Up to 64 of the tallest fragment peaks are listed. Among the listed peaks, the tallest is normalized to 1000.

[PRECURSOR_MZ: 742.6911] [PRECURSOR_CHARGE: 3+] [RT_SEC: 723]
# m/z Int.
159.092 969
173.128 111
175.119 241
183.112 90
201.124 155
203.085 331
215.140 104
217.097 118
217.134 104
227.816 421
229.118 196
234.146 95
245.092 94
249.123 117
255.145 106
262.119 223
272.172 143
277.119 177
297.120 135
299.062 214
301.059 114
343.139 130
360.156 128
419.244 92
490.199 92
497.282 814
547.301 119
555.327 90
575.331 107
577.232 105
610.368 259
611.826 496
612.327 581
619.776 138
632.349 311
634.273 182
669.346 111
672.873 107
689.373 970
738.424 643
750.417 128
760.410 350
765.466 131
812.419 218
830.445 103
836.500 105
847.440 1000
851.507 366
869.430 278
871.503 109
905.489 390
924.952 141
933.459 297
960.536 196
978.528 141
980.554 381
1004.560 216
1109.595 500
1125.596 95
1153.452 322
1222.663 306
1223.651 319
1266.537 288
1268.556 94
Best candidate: SSWQDYDRDLISAGGGVFPR (confidence 0.99)
Monoisotopic mass: 2225.0501 Da; Precursor error: +0.6 ppm; Order not shown by the fragments: S1-W3, D5-D7, R8-D9, G16-V17
Identified fragments: 175.119: y1; 272.172: y2; 419.244: y3; 575.331: y5; 632.349: y6; 689.373: y7; 760.410: y8; 847.440: y9; 960.536: y10; 672.873: y13^2+; 869.430: y16^2+; 933.459: y17^2+; 1153.452: b9; 577.232: b9^2+; 1266.537: b10; 255.145: y2-17; 924.952: y17-17^2+; 343.139: b3-18; 159.092: imm W

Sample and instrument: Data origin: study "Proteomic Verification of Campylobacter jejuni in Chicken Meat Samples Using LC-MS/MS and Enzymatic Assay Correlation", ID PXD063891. Sample details: material: bacterial colonies isolated from retail chicken meat; medium: selective agar, microaerobic, 37 °C; extract: whole-cell lysate, in-gel trypsin digest. Proteins were subjected to digestion with trypsin. Data acquired on Orbitrap Exploris 240.